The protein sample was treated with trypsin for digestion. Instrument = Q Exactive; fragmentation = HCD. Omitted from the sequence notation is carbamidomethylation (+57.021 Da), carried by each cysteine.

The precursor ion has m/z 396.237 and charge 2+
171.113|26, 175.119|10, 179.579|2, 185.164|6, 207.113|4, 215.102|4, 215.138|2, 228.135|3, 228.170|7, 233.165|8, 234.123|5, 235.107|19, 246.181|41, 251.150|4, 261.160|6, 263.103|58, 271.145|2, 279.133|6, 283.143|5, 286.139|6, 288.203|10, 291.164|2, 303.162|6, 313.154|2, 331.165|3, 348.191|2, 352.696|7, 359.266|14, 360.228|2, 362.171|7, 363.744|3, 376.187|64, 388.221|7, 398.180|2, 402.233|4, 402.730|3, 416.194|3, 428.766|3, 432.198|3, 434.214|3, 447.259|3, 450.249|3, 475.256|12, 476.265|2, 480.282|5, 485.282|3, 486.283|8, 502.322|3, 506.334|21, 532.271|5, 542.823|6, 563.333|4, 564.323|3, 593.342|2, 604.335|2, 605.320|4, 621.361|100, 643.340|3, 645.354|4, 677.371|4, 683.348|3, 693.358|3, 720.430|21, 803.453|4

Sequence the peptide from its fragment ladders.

Precursor (2+) at m/z 396.237: neutral mass 790.459 Da.

y series (read from the C-terminus; start 19.018, water plus a proton):
y2 246.181: +227.163 = possibly K + V (order not shown)
y3 359.266: +113.085 = L/I
y4 506.334: +147.068 = F
y5 621.361: +115.027 = D
y6 720.430: +99.069 = V
From the final y ion to the whole peptide (MH+): 71.04 = A

Take a proton (1.007) as the start and read the b series from the N-terminus:
b2 171.113: +170.106 = possibly A + V, or G + L/I (order not shown)
b3 286.139: +115.026 = D
b(n) 645.354: +359.215 = a gap of unknown composition
The gap from the last b ion to the whole peptide (MH+, less water) is 128.10, which corresponds to K

Joining the ladders at b 645.354 and y 246.181: 99.06 = V

The peptide that matches is AVDFLVK, with a calculated mass of 790.459 Da. The steps do not tell L from I, so the letters chosen there are not shown by the ladders.

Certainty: 0.99
Labelled peaks:
- y5, 621.361
- int(DFL), 376.187
- y2, 246.181
- b2, 171.113
- y6, 720.430
- y4, 506.334
- y3, 359.266
- int(VDFL), 475.256
- int(VDF), 362.171
- y2-H2O, 228.170
- b3, 286.139
- b6, 645.354
- y5-NH3, 604.335
- int(FLV), 360.228